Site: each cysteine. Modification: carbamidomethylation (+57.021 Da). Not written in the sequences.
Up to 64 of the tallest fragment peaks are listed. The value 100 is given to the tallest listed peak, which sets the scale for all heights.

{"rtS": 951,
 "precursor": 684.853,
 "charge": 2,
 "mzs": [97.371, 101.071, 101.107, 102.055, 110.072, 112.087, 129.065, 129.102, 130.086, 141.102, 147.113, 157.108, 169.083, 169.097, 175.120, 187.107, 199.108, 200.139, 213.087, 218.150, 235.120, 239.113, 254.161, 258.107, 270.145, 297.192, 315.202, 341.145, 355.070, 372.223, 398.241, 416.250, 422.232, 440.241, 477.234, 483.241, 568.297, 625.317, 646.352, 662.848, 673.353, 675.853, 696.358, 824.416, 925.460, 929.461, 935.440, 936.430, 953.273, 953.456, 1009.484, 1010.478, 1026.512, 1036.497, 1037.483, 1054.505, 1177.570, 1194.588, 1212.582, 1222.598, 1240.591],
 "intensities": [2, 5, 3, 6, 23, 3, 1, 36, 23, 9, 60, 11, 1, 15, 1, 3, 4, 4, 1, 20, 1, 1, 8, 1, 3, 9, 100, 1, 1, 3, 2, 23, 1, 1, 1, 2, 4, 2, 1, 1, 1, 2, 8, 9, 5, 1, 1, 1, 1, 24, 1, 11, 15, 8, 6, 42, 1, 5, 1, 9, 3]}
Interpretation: RPWQGAQETPAK
Estimated confidence: 99%
Mods: none; Elemental formula: C60H93N19O18; Calculated monoisotopic mass: 1367.6946 Da; Intensity explained: 87%; Backbone bonds with an ion: 10 of 11; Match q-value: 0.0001; Source protein: Galactose-1-phosphate uridylyltransferase (galT, P09148); Position in protein: 31-42; Species: Escherichia coli
Annotation:
y1	147.11
y2	218.15
y3	315.20
y4	416.25
y6	673.35
y9	929.46
b2	254.16
b3	440.24
b4	568.30
b5	625.32
b6	696.36
b7	824.42
b8	953.46
b8^2+	477.23
b9	1054.51
b11	1222.60
y1-18	129.10
y1-17	130.09
y2-18	200.14
y3-18	297.19
y4-18	398.24
y11-18	1194.59
b3-18	422.23
b8-18	935.44
b8-17	936.43
b9-18	1036.50
b9-17	1037.48
a8	925.46
a9	1026.51
precursor-18^2+	675.85
GA internal	129.07
PA-28 internal	141.10
PA internal	169.10
TP internal	199.11
QE internal	258.11
TPA internal	270.15
immonium Q	101.07
immonium K	101.11
immonium E	102.06
immonium R-17	112.09

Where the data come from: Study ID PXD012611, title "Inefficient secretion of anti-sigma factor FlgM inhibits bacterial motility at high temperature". Sampled organism(s): Escherichia coli. The sample: run type: fraction series; material: cells; pool: peptides of all growth temperatures (37°C and 42°C); extract: high pH reversed-phase peptide fraction. Digestion: trypsin. Spectra were acquired on Q Exactive.